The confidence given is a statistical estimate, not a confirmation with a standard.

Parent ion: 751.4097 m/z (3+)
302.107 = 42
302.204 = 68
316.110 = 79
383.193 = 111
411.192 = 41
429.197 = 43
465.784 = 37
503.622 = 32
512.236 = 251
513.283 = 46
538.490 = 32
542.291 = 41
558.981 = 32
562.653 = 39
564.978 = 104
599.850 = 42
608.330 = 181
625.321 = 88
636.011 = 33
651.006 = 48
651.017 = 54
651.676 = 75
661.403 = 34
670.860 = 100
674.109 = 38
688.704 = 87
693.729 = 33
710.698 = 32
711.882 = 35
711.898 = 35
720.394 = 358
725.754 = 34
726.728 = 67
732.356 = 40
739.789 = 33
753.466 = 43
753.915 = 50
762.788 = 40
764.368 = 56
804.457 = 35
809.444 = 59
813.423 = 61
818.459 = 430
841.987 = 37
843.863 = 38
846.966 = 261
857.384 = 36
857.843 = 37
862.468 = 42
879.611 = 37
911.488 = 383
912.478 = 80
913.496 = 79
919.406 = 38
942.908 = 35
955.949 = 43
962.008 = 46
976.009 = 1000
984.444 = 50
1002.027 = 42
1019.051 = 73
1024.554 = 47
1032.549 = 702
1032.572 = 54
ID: EGDVVKRTGAIVDVPVGEELLG
Confidence in the match: strong
Also possible: none close
PTMs: none
Mass error: +0.6 ppm
Intensity explained: 63%
Protein match: ATP synthase F(1) complex subunit alpha, mitochondrial (Atp5f1a, Q03265)
Position in protein: 127-148
Observed mass: 2251.207 Da
Order not fixed by the main ion series: E1-D13, P15-V16, L21-G22
Peak labels:
302.204: y3
316.110: internal-GEE
383.193: internal-PVGE
429.197: internal-GEEL
512.236: internal-PVGEE
625.321: internal-PVGEEL
670.860: b13^2
711.882: b14-17^2
720.394: b14^2
809.444: b16-18^2
813.423: y8
818.459: b16^2
846.966: b17^2
911.488: b18^2
976.009: b19^2
1032.549: b20^2

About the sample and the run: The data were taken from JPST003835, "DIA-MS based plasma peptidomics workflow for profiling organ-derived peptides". The analysed material came from Mus musculus. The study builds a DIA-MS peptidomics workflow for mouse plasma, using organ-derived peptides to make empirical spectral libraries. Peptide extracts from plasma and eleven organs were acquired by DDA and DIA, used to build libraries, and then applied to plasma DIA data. The peptides went into the measurement without being digested by a protease. The mass spectrometer used for acquisition was timsTOF HT.